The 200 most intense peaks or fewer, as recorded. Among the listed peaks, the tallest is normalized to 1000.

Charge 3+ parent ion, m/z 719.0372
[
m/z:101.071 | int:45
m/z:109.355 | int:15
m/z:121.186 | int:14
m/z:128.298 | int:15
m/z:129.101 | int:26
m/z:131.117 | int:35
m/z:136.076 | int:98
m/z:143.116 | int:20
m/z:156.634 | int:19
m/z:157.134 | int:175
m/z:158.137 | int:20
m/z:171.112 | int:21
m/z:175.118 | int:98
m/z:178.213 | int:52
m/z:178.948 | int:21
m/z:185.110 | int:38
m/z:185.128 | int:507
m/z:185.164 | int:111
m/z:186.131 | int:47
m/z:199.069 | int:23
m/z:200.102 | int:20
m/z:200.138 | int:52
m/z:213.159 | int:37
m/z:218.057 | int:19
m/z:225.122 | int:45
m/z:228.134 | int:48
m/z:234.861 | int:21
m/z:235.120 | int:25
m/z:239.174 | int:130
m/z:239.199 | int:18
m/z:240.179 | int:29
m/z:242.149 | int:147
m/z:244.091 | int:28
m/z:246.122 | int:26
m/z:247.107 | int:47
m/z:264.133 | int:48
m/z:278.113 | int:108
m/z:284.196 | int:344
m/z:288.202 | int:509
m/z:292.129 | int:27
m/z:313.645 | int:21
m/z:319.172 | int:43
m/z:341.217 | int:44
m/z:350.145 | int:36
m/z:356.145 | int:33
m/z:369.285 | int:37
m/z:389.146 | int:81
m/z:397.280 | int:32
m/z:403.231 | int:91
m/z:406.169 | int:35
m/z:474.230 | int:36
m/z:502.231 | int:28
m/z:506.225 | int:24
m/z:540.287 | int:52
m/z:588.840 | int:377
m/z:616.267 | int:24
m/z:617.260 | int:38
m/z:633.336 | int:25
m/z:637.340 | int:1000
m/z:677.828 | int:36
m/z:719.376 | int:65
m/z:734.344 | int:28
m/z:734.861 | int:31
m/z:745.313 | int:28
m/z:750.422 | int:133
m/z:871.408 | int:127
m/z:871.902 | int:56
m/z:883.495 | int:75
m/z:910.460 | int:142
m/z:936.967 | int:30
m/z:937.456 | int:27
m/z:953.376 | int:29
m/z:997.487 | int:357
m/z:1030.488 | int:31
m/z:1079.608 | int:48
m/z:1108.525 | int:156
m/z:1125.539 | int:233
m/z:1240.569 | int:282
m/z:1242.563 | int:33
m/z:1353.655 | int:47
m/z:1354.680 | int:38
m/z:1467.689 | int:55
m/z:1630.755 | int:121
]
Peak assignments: 175.118 y1 +R | 288.202 y2 +I | 403.231 y3 +D | 540.287 y4 +H | 637.340 y5 +P | 319.172 y5²⁺ | 750.422 y6 +L | 910.460 y7 +C[Carbamidomethyl] | 997.487 y8 +S | 1125.539 y9 +Q | 1240.569 y10 +D | 1353.655 y11 +L | 1467.689 y12 +N | 734.344 y12²⁺ | 1630.755 y13 +Y | 185.128 b2 +LA | 284.196 b3 +V | 397.280 b4 +I | 1108.525 y9-NH3 | 157.134 a2 | 369.285 a4 | 143.116 int. AV-CO | 171.112 int. AV | 185.164 int. VI-CO | 200.138 int. NL-CO | 213.159 int. VI | 228.134 int. NL | 235.120 int. PH | 242.149 int. IQ | 244.091 int. DQ | 264.133 int. QY-CO | 278.113 int. YN | 292.129 int. QY | 341.217 int. VIQ | 350.145 int. PHD | 406.169 int. QYN | 506.225 int. YNLD | 101.071 imm Q | 136.076 imm Y | 158.137 a2 iso1 | 186.131 b2 iso1
First choice: LAVIQYNLDQSC[Carbamidomethyl]LPHDIR
Match confidence: high
PTMs: carbamidomethylation on C12
Chemical formula: C94H151N27O29S
Calculated mass: 2154.0892 Da
Matched intensity: 74%
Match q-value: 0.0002

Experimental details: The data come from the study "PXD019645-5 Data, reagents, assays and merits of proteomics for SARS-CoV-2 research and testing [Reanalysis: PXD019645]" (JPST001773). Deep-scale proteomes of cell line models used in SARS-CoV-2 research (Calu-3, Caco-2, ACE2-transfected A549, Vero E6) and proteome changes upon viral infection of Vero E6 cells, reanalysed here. Digestion was done with trypsin. These spectra were measured on Orbitrap Fusion Lumos.